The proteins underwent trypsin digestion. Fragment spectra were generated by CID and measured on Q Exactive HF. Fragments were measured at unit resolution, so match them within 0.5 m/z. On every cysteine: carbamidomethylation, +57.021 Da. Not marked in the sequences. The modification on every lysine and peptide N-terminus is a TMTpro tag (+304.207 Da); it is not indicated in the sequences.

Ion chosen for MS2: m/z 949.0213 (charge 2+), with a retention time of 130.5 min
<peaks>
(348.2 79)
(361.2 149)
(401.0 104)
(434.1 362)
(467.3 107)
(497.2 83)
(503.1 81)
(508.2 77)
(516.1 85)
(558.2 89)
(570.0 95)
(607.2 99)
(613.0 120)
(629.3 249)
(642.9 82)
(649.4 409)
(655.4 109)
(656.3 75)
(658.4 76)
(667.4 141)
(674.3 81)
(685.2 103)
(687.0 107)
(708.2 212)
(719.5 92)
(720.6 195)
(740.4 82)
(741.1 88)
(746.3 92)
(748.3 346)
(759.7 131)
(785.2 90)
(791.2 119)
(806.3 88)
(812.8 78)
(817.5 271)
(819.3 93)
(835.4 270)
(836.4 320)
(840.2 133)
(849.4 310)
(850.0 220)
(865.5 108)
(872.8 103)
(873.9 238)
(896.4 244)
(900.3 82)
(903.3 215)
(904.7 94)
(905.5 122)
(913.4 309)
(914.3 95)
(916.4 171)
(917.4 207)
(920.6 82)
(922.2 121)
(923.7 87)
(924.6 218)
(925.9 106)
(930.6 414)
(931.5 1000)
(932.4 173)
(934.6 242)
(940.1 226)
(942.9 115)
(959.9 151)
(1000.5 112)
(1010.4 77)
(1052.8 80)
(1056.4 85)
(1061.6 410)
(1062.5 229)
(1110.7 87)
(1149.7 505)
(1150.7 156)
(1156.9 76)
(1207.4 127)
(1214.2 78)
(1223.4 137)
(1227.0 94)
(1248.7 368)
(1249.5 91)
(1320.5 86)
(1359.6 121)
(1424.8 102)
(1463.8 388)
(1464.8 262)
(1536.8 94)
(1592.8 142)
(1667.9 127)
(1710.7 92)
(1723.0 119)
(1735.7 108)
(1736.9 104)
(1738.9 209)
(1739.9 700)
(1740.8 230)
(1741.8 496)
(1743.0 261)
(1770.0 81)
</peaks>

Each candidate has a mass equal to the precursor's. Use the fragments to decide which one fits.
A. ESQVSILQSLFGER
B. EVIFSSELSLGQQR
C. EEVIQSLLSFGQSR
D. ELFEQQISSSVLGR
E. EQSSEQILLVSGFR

A, peptide ESQVSILQSLFGER. Matched fragment ions of the b and y series: 14 for A, 5 for B, 5 for C, 3 for D and 8 for E.

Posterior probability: 99%
Peak annotations:
| m/z | ion |
|---|---|
| 361.2 | y3 |
| 434.1 | b1 |
| 508.2 | y4 |
| 649.4 | b3 |
| 748.3 | b4 |
| 817.5 | b5-H2O |
| 835.4 | b5 |
| 836.4 | y7 |
| 920.6 | a6 |
| 930.6 | b6-H2O |
| 931.5 | b6-NH3 |
| 932.4 | b6-NH3 13C |
| 940.1 | prec-H2O++ |
| 1061.6 | b7 |
| 1149.7 | y10 |
| 1150.7 | y10 13C |
| 1248.7 | y11 |
| 1249.5 | y11 13C |
| 1463.8 | y13 |
| 1464.8 | y13 13C |
| 1536.8 | b11 |
| 1723.0 | b13 |